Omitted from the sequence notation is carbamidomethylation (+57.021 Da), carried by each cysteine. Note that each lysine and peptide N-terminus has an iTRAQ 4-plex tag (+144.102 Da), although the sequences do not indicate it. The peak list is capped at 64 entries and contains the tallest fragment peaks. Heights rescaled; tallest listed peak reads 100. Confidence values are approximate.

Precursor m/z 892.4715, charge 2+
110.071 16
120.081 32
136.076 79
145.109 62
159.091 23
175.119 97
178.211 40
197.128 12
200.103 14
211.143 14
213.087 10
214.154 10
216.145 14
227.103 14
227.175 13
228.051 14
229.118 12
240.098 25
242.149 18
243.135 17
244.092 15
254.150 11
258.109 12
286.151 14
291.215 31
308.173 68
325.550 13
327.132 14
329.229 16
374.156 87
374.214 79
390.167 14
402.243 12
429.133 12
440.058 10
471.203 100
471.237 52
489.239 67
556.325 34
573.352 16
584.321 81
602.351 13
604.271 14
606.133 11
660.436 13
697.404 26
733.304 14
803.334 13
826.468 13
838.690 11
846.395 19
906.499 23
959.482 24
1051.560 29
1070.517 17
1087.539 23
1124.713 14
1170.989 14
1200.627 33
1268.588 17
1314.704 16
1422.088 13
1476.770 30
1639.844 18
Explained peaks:
175.119 y(1) +R
374.214 y(3) +AQ
489.239 y(4) +D
604.271 y(5) +D
846.395 y(7) +LE
959.482 y(8) +L
1087.539 y(9) +Q
1200.627 y(10) +I
1476.770 y(12) +YL
308.173 b(1) +Y
471.237 b(2) +Y
584.321 b(3) +L
697.404 b(4) +I
286.151 y(2)-17
1070.517 y(9)-17
556.325 a(3)
200.103 internal AQ
214.154 internal IQ-28
227.175 internal LI
242.149 internal IQ
243.135 internal LE
136.076 imm. Y
145.109 cleaved tag
Peptide: YYLIQLLEDDAQR, 99%
PTMs: only the fixed ones | Theoretical neutral mass: 1782.9274 Da | Precursor error: +0.6 ppm | Bond coverage: 10 of 12 | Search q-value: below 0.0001 | Measured neutral mass: 1782.928 Da | Residues the ladder does not order: L7-E8, A11-Q12

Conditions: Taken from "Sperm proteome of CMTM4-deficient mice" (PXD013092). Organism(s): Mus musculus. Sample conditions: material: sperm; itraq mix: Cmtm4 knockout and wild type. Digest: trypsin. Measurements were performed with Q Exactive as the instrument.